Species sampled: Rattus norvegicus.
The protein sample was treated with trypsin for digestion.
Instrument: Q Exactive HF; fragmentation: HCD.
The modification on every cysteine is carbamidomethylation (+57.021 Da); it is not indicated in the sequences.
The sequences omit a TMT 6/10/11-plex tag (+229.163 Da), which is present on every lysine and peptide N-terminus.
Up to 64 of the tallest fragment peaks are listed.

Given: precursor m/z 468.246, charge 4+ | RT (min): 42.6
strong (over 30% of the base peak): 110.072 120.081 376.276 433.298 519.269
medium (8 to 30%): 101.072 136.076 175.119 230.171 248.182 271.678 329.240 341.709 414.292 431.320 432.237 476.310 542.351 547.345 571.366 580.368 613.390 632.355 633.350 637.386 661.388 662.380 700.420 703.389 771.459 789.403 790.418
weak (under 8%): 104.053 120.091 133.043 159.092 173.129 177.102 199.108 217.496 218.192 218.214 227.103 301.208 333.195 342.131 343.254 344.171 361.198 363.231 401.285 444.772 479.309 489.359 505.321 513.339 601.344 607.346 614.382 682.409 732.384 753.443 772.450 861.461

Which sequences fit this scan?
VFANPEDCAGFGK 0.99

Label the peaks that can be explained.
120.081: immonium F
133.043: immonium C(cam)
230.171: whole tag
329.240: b1
342.131: int PED
376.276: y1
433.298: y2
476.310: b2
547.345: b3
580.368: y3
637.386: y4
661.388: b4